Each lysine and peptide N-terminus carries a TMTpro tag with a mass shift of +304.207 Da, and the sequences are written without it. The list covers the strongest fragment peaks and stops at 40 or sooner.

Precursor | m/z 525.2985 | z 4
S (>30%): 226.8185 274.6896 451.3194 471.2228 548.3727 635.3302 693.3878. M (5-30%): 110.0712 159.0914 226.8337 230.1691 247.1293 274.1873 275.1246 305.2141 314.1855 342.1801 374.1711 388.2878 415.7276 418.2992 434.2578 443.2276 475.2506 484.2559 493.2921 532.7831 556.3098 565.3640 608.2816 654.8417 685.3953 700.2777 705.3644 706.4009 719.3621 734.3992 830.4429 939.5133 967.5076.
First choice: LGW(diox)HHPPFEIPK [high]
Modifications: dioxidation on W3; Theoretical neutral mass: 2097.1657 Da; Intensity explained: 68%; Bonds covered: 9 of 11; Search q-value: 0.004; Measured neutral mass: 2097.165 Da; Residues the ladder does not order: G2-W3, P7-F8
Interpreted peaks: y2 548.3727 | y1 451.3194 | internal PPFE 471.2228 | b3 693.3878 | y2++ 274.6896 | immonium W 159.0914 | b5++ 484.2559 | b4 830.4429 | b5 967.5076 | b9++ 719.3621 | immonium H 110.0712 | cleaved tag 305.2141 | b5-H2O++ 475.2506 | internal HH 275.1246 | b6++ 532.7831 | b1 418.2992 | a5 939.5133 | internal PPF 342.1801 | b4++ 415.7276 | b8++ 654.8417 | internal PFE 374.1711 | internal HH-CO 247.1293

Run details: Proteins were digested with trypsin. Measured on Orbitrap Fusion Lumos.